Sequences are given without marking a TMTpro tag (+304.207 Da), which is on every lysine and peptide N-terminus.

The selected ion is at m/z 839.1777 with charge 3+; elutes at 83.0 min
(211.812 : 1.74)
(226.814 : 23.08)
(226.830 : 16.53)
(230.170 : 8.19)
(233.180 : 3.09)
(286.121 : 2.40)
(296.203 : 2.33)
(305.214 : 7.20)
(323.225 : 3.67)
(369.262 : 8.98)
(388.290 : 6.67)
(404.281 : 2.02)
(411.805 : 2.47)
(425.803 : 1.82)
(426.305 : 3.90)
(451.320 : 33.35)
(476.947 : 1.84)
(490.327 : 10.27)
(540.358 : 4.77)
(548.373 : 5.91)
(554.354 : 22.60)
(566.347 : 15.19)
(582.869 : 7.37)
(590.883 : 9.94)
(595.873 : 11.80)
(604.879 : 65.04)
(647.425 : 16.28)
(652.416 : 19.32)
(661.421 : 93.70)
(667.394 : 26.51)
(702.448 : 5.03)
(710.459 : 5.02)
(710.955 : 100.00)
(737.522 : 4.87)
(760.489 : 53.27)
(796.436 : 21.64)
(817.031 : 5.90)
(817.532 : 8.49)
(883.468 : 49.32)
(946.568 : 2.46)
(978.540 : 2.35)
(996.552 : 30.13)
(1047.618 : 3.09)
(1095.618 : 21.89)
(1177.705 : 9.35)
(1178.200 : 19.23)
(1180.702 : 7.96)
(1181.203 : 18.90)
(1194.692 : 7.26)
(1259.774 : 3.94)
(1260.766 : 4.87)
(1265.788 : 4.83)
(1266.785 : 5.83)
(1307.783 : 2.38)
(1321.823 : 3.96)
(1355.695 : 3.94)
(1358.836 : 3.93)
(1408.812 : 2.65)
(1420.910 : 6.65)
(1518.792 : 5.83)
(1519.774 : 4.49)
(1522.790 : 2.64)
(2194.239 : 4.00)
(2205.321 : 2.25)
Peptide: KLEQTLVVLSETDK [very strong]
Elemental formula: C94[13C]21H198N20[15N]6O34 | Precursor error: +0.9 ppm | Intensity explained: 73% | Bonds covered: 13 of 13 | From protein: DNA polymerase III subunit delta (Bd1464, Q6MN02) | Species: Bdellovibrio bacteriovorus | Measured neutral mass: 2514.511 Da
Ions assigned: whole tag (305.214), b1^2+ (369.262), b2^2+ (425.803), y1 (451.320), b3^2+ (490.327), b4^2+ (554.354), y2 (566.347), b5-H2O^2+ (595.873), b5^2+ (604.879), b6-H2O^2+ (652.416), b6^2+ (661.421), y3 (667.394), b7-NH3^2+ (702.448), b7^2+ (710.955), b1 (737.522), b8^2+ (760.489), y4 (796.436), b9^2+ (817.031), b9^2+ M+1 (817.532), y5 (883.468), y6-H2O (978.540), y6 (996.552), y7 (1095.618), y8 (1194.692), y9 (1307.783), b6 (1321.823), y10 (1408.812), b7 (1420.910)

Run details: The sample analysed here came from Bdellovibrio bacteriovorus HD100. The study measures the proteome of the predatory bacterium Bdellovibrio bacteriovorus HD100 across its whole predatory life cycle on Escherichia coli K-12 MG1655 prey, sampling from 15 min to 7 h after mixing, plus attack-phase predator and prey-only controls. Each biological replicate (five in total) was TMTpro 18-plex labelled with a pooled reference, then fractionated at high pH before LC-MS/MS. Experimental condition: strain: HD100 and K-12 MG1655; material: cell pellet; genotype: wild type; medium: Ca/HEPES buffer. Proteins were digested with trypsin. Note that the instrument was Orbitrap Fusion Lumos.